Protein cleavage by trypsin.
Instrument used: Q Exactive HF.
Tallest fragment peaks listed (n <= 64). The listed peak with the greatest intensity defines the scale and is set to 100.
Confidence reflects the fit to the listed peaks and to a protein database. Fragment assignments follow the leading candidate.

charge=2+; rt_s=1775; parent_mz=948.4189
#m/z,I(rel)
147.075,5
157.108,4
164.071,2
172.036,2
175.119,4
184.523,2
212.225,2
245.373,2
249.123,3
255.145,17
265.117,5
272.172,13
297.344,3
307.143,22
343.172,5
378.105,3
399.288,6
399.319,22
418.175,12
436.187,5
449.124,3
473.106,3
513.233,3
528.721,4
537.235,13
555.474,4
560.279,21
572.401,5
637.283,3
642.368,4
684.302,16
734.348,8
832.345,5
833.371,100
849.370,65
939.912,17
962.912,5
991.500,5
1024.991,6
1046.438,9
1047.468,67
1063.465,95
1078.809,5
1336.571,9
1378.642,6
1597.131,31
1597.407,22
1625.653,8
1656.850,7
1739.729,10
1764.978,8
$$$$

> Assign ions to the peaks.
  833.371 y8
  1063.465 b9
  1047.468 y10
  849.370 b7
  560.279 y5
  939.912 precursor-NH3²⁺
  255.145 y2-NH3
  272.172 y2
  1739.729 y16
  1336.571 b12
  1046.438 b9-NH3
  734.348 b6
  832.345 b7-NH3
  343.172 b3
  175.119 y1
  157.108 y1-H2O

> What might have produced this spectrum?
RGEVYEDVDGSESSNPR (near certain, 99%)

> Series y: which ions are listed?
y1, y2, y5, y8, y10 and y16.

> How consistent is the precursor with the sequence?
The m/z calculates to 948.4219, so the error is -3.2 ppm.

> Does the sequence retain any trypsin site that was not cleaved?
The missed-cleavage count is 1, with no cut after R1.